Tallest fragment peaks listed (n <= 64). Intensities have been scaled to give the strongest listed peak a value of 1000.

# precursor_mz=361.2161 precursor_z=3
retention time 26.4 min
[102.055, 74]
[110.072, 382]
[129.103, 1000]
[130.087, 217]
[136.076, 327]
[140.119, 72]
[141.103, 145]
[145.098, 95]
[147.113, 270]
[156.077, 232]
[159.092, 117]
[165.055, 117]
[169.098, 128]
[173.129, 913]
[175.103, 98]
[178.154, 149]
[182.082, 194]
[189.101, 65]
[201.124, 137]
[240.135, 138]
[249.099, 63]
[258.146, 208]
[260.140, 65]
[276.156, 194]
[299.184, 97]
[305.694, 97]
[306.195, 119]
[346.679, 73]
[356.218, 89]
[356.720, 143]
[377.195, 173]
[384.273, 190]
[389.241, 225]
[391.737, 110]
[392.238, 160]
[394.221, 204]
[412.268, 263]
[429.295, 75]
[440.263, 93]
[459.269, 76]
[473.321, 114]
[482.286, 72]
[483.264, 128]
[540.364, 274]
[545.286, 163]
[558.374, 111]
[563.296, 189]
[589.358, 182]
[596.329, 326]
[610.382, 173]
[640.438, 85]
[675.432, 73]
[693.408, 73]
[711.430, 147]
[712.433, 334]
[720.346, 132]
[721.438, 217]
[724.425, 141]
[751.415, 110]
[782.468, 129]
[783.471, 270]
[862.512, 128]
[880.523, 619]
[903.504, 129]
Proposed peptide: KQHVSIIEK
Match confidence: 0.99
Competing matches: nothing close
Mods: none
Chemical formula: C48H84N14O14
Calculated mass: 1080.6291 Da
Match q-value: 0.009
Source protein: Lanosterol 14-alpha demethylase (CYP51A1, Q16850)
Residues: 175-183
Organism: Homo sapiens
Interpreted peaks:
102.055: E immonium
110.072: H immonium
129.103: y1-H2O
130.087: y1-NH3
147.113: y1
189.101: b3-NH3²⁺
240.135: b2-NH3
258.146: y2-H2O
276.156: y2
356.218: int. IIE
377.195: b3-NH3
389.241: y3
394.221: b3
459.269: b8-H2O²⁺
563.296: b5-NH3
589.358: y5
693.408: b6

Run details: Biological source: Homo sapiens. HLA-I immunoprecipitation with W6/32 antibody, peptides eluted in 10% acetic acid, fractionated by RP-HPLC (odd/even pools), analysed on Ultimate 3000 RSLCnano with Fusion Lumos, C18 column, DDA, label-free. Protease treatment was omitted before the peptides were measured.